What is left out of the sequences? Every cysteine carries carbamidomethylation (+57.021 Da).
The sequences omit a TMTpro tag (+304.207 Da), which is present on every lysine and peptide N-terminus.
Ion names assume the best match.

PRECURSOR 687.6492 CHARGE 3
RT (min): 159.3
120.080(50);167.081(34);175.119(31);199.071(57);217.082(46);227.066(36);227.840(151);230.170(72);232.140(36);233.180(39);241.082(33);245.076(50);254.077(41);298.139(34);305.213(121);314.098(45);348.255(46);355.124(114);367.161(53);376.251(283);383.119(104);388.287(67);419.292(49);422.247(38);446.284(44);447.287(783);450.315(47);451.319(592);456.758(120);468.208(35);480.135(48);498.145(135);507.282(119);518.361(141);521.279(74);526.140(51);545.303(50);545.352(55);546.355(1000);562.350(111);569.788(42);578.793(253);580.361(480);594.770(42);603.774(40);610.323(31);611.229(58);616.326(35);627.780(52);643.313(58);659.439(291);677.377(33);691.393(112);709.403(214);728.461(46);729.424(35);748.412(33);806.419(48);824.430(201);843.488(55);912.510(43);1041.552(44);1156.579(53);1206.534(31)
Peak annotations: {"b3": 546.36, "b2": 447.29, "y1": 451.32, "y2": 580.36, "b4": 659.44, "b1": 376.25, "y3": 709.40, "y4": 824.43, "a3": 518.36, "cleaved tag": 305.21, "y3-H2O": 691.39, "y2-H2O": 562.35, "b6-H3PO4": 843.49, "int. ED": 245.08, "a2": 419.29, "y4-H2O": 806.42, "b5-H3PO4": 728.46, "int. ED-CO": 217.08, "a1": 348.26, "int. ED-H2O": 227.07}
Proposed peptide: AAVLS[+79.9663]DS[+79.9663]EDEEK (confident, 99%)
Modifications: phosphorylation on S5 and phosphorylation on S7; Molecular formula: C68[13C]14H137N15[15N]4O37P2; Monoisotopic mass: 2059.9249 Da; Intensity explained: 64%; Backbone bonds with an ion: 8 of 11; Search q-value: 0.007; Residues the ladder does not order: S5-E8

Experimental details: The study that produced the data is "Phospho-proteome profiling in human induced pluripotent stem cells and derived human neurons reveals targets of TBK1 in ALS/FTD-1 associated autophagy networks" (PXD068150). The biological material was derived from Homo sapiens. Sample conditions: method: TMTpro 18-plex, Orbitrap HCD MS2. Enzyme: trypsin. Fragmentation mode: HCD.